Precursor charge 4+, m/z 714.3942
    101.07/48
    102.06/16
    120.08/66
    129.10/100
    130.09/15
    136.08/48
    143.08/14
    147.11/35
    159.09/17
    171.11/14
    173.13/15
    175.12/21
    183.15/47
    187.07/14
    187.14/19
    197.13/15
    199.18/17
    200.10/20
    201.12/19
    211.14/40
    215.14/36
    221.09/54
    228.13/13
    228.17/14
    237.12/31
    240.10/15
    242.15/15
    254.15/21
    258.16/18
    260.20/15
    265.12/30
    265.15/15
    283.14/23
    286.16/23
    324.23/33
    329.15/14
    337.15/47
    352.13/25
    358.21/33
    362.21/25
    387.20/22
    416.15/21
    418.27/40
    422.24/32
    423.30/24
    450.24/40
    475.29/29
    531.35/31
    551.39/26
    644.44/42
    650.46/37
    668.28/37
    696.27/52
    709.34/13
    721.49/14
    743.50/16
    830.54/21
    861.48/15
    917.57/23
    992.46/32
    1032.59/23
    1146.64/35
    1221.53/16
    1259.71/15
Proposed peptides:
1. KVPILVAQEGESSQQLNDSSVIISALK selected as M+1 0.85
Mods: none | Chemical formula: C124H213N33O43 | Monoisotopic mass: 2852.5495 Da | Backbone bonds with an ion: 15 of 26 | Protein match: Prostaglandin E synthase 2 (PTGES2, Q9H7Z7) | Position in protein: 147-173
Ions assigned: 101.07 = imm. Q; 102.06 = imm. E; 129.10 = y1-H2O; 130.09 = y1-NH3; 147.11 = y1; 201.12 = y4-NH3++; 211.14 = b2-NH3; 228.17 = b2; 260.20 = y2; 324.23 = int. PIL; 329.15 = int. AQE; 418.27 = y4; 423.30 = int. VPIL; 531.35 = y5; 551.39 = b5; 644.44 = y6; 650.46 = b6; 721.49 = b7; 743.50 = y7; 830.54 = y8; 917.57 = y9; 1032.59 = y10; 1146.64 = y11; 1259.71 = y12

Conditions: The biological material was derived from Homo sapiens. Sample details: material: liver tissue; method: LC-MS/MS, Q Exactive HF. The digestion used trypsin. Fragmented by HCD.